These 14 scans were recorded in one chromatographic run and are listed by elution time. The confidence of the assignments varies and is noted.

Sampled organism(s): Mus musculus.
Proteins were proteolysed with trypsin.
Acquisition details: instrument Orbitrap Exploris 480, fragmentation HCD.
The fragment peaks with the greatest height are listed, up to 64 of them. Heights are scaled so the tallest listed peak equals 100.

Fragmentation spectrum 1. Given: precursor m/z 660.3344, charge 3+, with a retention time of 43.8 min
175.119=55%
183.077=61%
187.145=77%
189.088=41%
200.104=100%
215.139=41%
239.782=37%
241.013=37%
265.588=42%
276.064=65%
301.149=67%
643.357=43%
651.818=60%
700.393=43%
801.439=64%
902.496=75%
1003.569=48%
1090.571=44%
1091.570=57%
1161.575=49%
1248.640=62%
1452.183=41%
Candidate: no peptide assigned

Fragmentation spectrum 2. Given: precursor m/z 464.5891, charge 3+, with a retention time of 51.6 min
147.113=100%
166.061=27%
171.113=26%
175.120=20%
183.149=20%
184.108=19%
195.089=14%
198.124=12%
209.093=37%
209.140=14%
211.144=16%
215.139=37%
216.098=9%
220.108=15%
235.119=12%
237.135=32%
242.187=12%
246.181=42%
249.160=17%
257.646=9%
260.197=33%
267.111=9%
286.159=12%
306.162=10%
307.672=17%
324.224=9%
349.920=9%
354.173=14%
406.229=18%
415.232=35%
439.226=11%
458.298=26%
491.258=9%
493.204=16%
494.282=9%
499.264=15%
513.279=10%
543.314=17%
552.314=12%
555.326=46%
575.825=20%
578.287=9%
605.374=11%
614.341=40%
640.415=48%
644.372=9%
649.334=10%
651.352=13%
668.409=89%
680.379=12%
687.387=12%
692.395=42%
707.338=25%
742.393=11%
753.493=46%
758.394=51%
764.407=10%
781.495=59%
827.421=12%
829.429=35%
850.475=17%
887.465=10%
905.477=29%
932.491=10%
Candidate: IGHPHGLQITYR (0.75)
Ions assigned:
y1 175.120
y3 439.226
y4 552.314
y5 680.379
y7 850.475
y8^2 494.282
b2 171.113

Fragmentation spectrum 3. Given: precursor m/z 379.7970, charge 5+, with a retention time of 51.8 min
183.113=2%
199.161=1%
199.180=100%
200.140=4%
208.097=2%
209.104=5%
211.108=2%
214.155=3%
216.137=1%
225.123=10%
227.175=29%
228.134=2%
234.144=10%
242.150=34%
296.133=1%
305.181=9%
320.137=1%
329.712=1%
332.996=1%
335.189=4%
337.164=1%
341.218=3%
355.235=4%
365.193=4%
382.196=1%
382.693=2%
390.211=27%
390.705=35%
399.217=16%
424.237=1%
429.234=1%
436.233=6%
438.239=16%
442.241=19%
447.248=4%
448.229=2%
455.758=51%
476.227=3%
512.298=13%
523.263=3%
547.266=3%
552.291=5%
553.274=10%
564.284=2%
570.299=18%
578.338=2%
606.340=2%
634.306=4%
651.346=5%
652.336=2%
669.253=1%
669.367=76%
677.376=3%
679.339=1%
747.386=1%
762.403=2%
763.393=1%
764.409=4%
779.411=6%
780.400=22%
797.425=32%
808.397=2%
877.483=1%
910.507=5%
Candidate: not identified

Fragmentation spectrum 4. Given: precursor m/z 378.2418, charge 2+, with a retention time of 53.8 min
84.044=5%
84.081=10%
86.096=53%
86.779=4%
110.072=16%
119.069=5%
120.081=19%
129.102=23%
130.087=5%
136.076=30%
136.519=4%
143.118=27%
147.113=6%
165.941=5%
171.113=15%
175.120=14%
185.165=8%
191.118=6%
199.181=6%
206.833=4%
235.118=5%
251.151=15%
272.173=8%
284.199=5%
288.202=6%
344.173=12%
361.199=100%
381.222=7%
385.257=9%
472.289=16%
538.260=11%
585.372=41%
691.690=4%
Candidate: AVLSPIR (0.85)
Mods: none | Chemical formula: C34H62N10O9 | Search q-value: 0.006
Ions assigned:
y1 175.120
y2 288.202
y3 385.257
y4 472.289
y5 585.372
b2 171.113
b3 284.199
a2 143.118
immonium L/I 86.096

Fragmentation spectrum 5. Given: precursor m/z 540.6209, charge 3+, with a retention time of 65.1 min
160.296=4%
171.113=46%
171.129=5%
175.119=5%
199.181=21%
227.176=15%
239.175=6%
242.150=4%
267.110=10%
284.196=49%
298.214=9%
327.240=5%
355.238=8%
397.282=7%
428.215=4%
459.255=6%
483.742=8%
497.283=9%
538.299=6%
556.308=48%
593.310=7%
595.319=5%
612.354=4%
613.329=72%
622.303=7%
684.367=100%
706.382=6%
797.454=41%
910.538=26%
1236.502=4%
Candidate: no reliable match

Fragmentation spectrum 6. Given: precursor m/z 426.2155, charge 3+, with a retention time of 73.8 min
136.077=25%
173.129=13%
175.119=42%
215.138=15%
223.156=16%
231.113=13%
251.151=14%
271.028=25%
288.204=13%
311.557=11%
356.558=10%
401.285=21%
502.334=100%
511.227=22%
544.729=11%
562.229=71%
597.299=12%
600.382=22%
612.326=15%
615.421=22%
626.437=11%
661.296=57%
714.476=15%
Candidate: unassigned
A peptide near this m/z would explain some peaks: M(ox)REEVITLIR/3 at m/z 425.91, with y1 175.119, y2 288.204, y3 401.285, y4 502.334, b4 562.229, y5 615.421, b5 661.296

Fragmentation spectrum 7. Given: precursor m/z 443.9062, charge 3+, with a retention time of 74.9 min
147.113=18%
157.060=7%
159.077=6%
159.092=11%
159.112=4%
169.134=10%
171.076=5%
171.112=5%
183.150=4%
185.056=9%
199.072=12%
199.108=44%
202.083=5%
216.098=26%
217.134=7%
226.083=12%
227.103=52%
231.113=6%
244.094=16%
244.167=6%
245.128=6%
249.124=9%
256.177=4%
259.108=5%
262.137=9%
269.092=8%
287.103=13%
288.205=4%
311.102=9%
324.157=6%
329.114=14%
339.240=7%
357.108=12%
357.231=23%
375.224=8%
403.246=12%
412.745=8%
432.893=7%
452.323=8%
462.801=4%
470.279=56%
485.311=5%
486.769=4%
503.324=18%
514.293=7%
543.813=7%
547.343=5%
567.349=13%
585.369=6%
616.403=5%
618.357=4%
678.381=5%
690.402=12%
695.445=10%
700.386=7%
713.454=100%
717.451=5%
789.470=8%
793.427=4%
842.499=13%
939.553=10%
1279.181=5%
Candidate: not identified

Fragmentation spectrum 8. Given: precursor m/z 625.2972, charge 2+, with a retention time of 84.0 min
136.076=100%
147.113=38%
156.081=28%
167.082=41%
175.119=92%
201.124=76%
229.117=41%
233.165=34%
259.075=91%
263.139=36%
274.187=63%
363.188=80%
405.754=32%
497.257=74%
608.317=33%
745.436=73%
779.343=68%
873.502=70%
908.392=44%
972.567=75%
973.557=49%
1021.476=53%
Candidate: EVLEMESAWR (0.90)
Mods: none | Chemical formula: C54H84N14O18S | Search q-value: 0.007 | Protein's organism: Mus musculus
Ions assigned:
y1 175.119
y6 779.343
y7 908.392
y8 1021.476
b2 229.117
a2 201.124

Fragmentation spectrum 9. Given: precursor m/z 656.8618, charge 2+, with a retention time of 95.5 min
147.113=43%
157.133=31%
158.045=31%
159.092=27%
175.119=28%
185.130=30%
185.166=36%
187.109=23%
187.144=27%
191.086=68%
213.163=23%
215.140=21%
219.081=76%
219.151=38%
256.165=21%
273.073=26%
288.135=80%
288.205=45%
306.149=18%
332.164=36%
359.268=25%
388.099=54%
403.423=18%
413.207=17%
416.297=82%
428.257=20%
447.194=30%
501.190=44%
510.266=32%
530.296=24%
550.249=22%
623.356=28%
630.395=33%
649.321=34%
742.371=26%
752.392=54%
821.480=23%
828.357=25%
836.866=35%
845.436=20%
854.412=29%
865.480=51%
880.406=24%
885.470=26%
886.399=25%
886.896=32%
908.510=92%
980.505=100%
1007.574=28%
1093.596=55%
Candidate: GTFVSGEYLVIK (0.85)
Mods: none | Chemical formula: C62H97N13O18 | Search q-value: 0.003 | Protein's organism: Mus musculus
Ions assigned:
y1 147.113
y3 359.268
y7 821.480
y8 908.510
y9 1007.574
b3 306.149
b3-H2O 288.135
Likely co-fragmented peptide: M(ox)ALDIEIATYR/2 at m/z 656.34, with y1 175.119, b2 219.081, b3 332.164, b4 447.194, y4 510.266, y5 623.356, y6 752.392, y7 865.480, y8 980.505, y9 1093.596

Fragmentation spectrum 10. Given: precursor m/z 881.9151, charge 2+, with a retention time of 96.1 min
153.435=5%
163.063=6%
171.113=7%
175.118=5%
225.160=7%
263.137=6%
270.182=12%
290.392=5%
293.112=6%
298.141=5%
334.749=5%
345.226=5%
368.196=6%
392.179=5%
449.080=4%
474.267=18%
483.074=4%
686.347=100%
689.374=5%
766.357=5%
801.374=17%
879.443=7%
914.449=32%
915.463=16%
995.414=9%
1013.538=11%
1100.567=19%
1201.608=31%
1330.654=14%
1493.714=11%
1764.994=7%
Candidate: not identified

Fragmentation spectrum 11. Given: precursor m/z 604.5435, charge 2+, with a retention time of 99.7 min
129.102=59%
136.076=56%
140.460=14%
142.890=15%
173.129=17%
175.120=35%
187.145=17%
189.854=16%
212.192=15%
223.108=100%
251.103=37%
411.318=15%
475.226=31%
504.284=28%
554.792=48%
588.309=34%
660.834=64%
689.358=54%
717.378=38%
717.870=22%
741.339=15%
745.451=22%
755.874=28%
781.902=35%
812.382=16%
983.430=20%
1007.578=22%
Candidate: not identified

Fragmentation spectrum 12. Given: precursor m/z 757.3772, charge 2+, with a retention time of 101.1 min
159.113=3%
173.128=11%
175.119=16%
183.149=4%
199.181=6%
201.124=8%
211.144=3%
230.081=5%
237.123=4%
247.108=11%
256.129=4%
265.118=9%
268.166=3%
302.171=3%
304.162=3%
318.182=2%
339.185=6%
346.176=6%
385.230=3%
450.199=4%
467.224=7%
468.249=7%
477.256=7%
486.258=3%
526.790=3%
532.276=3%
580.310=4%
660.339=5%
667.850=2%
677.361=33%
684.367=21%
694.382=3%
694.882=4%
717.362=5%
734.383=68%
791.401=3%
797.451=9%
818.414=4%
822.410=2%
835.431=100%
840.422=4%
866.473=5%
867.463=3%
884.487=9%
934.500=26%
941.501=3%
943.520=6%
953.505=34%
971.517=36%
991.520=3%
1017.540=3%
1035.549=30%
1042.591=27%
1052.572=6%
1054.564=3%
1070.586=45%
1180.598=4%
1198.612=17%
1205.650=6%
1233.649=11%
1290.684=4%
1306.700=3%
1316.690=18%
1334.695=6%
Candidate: no confident match

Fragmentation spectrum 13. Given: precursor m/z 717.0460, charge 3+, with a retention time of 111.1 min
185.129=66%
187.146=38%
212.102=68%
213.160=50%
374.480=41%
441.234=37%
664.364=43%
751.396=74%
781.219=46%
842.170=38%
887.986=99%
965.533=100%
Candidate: YPNPEEGKGVLTLSFALADK (0.60)
Ions assigned:
y6 664.364
y7 751.396
y9 965.533
y17^2 887.986
internal AL 185.129
internal PN 212.102
internal VL 213.160

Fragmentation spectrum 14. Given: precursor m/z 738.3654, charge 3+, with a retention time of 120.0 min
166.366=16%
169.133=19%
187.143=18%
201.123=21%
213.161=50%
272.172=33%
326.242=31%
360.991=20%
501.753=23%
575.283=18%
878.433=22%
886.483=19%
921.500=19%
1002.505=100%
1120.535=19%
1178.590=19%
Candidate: SLARM(ox)FLNDFLNDQNRDK (0.50)
Ions assigned:
y8 1002.505
y8^2 501.753
y9^2 575.283
b2 201.123